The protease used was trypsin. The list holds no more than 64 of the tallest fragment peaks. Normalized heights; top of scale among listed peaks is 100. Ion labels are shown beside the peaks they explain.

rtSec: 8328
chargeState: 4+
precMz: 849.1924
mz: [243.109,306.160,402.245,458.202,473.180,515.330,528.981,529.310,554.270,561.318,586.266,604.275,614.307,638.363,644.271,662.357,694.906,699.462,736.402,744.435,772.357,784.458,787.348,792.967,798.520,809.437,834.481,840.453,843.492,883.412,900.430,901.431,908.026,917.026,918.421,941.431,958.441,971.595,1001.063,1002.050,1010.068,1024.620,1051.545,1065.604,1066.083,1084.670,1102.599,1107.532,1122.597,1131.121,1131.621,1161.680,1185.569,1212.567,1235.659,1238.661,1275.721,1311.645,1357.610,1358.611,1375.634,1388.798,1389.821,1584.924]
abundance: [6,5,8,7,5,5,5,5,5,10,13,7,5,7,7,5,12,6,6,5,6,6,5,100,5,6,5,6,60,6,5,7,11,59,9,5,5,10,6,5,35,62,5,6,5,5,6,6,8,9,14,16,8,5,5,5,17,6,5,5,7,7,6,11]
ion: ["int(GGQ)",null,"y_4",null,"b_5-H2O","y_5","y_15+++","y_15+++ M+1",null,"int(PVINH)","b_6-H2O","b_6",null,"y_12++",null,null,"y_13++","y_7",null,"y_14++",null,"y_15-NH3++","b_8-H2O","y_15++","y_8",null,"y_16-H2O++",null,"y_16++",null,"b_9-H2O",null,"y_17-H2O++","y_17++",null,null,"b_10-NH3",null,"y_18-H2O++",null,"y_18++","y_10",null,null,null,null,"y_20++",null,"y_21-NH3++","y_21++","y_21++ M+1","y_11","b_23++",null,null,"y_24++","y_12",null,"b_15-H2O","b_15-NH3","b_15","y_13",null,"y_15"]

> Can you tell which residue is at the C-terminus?
Arginine (R)

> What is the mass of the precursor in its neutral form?
Evaluating 4 × (m/z − 1.00728) gives 3392.740 Da.

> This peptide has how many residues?
Its length is 33 residues.

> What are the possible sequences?
GATC[Carbamidomethyl]TISNIGSAGGQWFTPVINHPEVAILGIGR (0.99)